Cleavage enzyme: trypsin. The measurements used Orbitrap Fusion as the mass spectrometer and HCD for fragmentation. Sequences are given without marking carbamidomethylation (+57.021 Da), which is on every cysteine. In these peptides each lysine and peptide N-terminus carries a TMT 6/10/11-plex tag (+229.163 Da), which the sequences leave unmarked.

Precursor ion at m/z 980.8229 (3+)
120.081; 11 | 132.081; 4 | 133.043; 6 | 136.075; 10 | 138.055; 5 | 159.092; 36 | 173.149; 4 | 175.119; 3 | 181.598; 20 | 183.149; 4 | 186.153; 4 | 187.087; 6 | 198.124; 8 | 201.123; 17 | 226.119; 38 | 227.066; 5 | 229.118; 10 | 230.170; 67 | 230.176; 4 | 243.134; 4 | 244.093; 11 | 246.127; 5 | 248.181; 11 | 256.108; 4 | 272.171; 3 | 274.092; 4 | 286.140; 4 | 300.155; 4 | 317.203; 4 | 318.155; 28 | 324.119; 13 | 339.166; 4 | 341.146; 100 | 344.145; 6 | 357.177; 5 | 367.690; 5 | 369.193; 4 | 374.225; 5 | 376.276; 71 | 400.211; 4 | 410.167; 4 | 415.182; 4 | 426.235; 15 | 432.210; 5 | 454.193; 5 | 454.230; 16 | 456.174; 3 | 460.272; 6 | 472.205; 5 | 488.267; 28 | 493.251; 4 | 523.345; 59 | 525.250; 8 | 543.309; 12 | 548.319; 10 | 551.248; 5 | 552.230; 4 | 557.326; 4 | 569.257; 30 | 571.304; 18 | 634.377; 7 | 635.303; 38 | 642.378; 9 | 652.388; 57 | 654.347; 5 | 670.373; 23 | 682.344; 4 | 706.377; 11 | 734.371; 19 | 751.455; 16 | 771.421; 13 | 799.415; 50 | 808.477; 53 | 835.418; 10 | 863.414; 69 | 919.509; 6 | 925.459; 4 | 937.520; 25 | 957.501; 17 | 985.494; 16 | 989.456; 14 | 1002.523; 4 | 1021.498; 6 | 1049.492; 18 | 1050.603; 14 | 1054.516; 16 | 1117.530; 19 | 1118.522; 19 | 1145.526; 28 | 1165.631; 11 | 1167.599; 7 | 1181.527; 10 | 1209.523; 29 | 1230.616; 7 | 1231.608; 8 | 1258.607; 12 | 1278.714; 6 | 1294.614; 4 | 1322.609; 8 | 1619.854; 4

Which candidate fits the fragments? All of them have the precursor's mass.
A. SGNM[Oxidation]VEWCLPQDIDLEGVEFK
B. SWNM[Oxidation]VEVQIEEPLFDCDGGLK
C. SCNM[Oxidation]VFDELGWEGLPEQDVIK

Answer: A

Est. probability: 99%
Peaks accounted for: y1 +K at 376.276, y2 +F at 523.345, y3 +E at 652.388, y4 +V at 751.455, y5 +G at 808.477, y6 +E at 937.520, y7 +L at 1050.603, y8 +D at 1165.631, y9 +I at 1278.714, b1 +S at 317.203, b2 +G at 374.225, b3 +N at 488.267, b4 +M[Oxidation] at 635.303, b5 +V at 734.371, b6 +E at 863.414, b7 +W at 1049.492, b8 +C at 1209.523, b9 +L at 1322.609, y3-H2O at 634.377, y6-H2O at 919.509, b4-CH4SO at 571.304, b5-CH4SO at 670.373, b6-CH4SO at 799.415, b7-CH4SO at 985.494, b8-CH4SO at 1145.526, b9-CH4SO at 1258.607, a3 at 460.272, a5 at 706.377, a6 at 835.418, a7 at 1021.498, a8 at 1181.527, a9 at 1294.614, int. EGV at 286.140, int. LEG at 300.155, int. PQD at 341.146, int. DID at 344.145, int. QDI at 357.177, int. DLEG at 415.182, int. LPQD at 454.230, int. QDID at 472.205, int. PQDID at 569.257, int. PQDIDL at 682.344, imm F at 120.081, imm C(cam) at 133.043, imm W at 159.092, tag ion at 230.170